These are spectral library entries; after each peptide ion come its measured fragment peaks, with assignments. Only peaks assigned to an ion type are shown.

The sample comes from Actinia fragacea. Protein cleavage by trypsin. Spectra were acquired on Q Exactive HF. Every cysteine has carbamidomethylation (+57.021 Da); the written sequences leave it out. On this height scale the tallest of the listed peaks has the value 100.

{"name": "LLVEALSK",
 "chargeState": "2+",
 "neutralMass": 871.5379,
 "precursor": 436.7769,
 "peak_list": {"102.055": [5, "Imm-E"],"129.102": [28, "y1-H2O"],"130.086": [9, "y1-NH3"],"147.112": [17, "y1"],"185.164": [15, "internal LV-CO"],"199.180": [100, "a2"],"201.086": [4, "internal EA"],"201.123": [18, "y4-NH3++"],"213.159": [6, "internal LV"],"216.133": [5, "y2-H2O"],"227.175": [35, "b2"],"229.118": [11, "internal VE"],"234.144": [28, "y2"],"300.154": [33, "internal VEA"],"314.169": [5, "internal EAL"],"347.228": [13, "y3"],"413.238": [10, "internal LVEA"],"418.265": [25, "y4"],"529.296": [5, "y5-H2O"],"547.307": [30, "y5"],"646.374": [96, "y6"],"759.459": [27, "y7"]}}
Match probability: 0.99

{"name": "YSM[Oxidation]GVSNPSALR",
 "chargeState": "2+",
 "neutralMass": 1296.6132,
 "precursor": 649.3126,
 "peak_list": {"104.053": [20, "Imm-M"],"136.075": [51, "Imm-Y"],"175.118": [27, "y1"],"205.064": [9, "internal M[Oxidation]G"],"223.107": [10, "a2"],"235.074": [8, "internal SM[Oxidation]"],"251.102": [6, "b2"],"288.202": [6, "y2"],"292.096": [6, "internal SM[Oxidation]G"],"304.132": [11, "internal M[Oxidation]GV"],"380.126": [10, "b3-H2O"],"391.163": [10, "b4-CH4SO"],"455.157": [8, "b4"],"543.323": [46, "y5"],"657.368": [19, "y6"],"744.397": [100, "y7"],"843.465": [15, "y8"],"900.486": [69, "y9"],"983.521": [7, "y10-CH4SO"],"1047.518": [7, "y10"]}}
Match probability: 0.99

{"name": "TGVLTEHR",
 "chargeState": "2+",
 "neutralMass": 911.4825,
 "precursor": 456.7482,
 "peak_list": {"102.055": [13, "Imm-E"],"110.071": [28, "Imm-H"],"131.081": [10, "a2"],"141.065": [11, "b2-H2O"],"159.076": [41, "b2"],"175.118": [35, "y1"],"240.134": [6, "b3-H2O"],"258.144": [43, "b3"],"312.177": [30, "y2"],"328.179": [13, "y5++"],"406.224": [7, "y7++"],"441.220": [14, "y3"],"542.267": [81, "y4"],"655.350": [100, "y5"],"754.417": [17, "y6"],"811.436": [13, "y7"]}}
Match probability: 0.99

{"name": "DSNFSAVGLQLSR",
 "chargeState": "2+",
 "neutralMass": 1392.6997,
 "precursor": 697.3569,
 "peak_list": {"101.071": [31, "Imm-Q"],"120.081": [55, "Imm-F"],"175.118": [47, "y1"],"262.150": [14, "y2"],"317.108": [26, "b3"],"464.174": [15, "b4"],"503.291": [18, "y4"],"604.232": [12, "b6-H2O"],"673.396": [92, "y6"],"772.464": [56, "y7"],"843.501": [53, "y8"],"930.533": [100, "y9"],"1077.603": [23, "y10"]}}
Match probability: 0.99